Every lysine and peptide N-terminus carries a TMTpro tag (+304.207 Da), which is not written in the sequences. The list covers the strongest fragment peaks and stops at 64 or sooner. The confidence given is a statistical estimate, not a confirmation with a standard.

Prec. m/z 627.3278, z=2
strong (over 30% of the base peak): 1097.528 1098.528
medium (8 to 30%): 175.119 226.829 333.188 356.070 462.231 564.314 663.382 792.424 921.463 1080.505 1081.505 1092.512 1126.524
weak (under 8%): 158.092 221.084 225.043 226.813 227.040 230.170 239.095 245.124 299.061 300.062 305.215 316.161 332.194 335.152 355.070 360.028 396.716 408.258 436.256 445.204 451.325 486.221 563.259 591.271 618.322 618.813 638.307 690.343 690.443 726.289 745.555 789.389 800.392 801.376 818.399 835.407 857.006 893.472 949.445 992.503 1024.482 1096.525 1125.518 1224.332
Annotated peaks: y(1) +R = 175.119 | y(3) +AS = 333.188 | y(4) +E = 462.231 | y(5) +E = 591.271 | y(6) +V = 690.343 | y(7) +Q = 818.399 | b(1) +M = 436.256 | b(2) +Q = 564.314 | b(3) +V = 663.382 | b(4) +E = 792.424 | b(5) +E = 921.463 | b(6) +A = 992.503 | y(1)-NH3 = 158.092 | y(2)-NH3 = 245.124 | y(3)-NH3 = 316.161 | y(4)-NH3 = 445.204 | y(7)-H2O = 800.392 | y(7)-NH3 = 801.376 | a(1) = 408.258 | a(5) = 893.472 | p-H2O²⁺ = 618.322 | p-NH3²⁺ = 618.813 | int(QVEE) = 486.221 | tag ion = 305.215
Potential peptides: {"MQVEEASR": 0.99}
Mods: only the fixed ones
Precursor mass error: +0.3 ppm
Intensity explained: 29%
Cleavages seen: 7 of 7
Precursor neutral mass: 1252.641 Da

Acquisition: The protease here was trypsin. Instrument: Orbitrap Fusion Lumos.